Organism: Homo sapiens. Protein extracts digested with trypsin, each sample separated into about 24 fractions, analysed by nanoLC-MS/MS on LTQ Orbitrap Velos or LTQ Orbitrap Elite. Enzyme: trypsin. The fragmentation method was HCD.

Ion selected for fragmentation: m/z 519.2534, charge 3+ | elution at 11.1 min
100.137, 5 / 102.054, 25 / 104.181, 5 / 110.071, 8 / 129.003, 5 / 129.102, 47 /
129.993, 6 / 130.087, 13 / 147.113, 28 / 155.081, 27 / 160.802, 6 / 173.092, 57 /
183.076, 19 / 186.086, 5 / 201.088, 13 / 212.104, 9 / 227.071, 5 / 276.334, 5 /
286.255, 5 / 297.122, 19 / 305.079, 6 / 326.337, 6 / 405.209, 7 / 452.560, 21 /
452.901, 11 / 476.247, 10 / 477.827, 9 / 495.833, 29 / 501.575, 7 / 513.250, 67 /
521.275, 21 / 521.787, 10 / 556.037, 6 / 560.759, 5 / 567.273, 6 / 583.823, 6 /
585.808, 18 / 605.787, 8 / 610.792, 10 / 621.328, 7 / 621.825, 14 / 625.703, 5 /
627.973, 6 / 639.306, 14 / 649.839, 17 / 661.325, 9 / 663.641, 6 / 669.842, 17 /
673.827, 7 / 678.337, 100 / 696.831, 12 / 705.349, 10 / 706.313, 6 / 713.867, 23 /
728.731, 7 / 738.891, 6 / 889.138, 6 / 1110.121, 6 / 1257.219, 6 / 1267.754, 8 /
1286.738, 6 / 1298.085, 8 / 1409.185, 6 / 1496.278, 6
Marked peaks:
ion	m/z
y1	147.113
y4	405.209
y9^2+	521.275
y10^2+	585.808
y12^2+	649.839
y13^2+	678.337
y13^3+	452.560
y14^2+	713.867
b2	201.088
y1-18	129.102
y1-17	130.087
y14-17^2+	705.349
b2-18	183.076
b4-18	297.122
b11-18^2+	567.273
b12-18^2+	610.792
b13-18^2+	639.306
a1	102.054
a2	173.092
prec-18^3+	513.250
internal-AGG	186.086
Imm-H	110.071
Assignment: EAGGAEHRTELSGNK
Estimated confidence: 0.99
PTMs: none
Molecular formula: C62H102N22O25
Theoretical neutral mass: 1554.7386 Da
Mass error: -0.2 ppm
Source protein: Alpha-1,2-mannosyltransferase ALG9 (ALG9, Q9H6U8)
Position in protein: 35-49
Observed mass: 1554.738 Da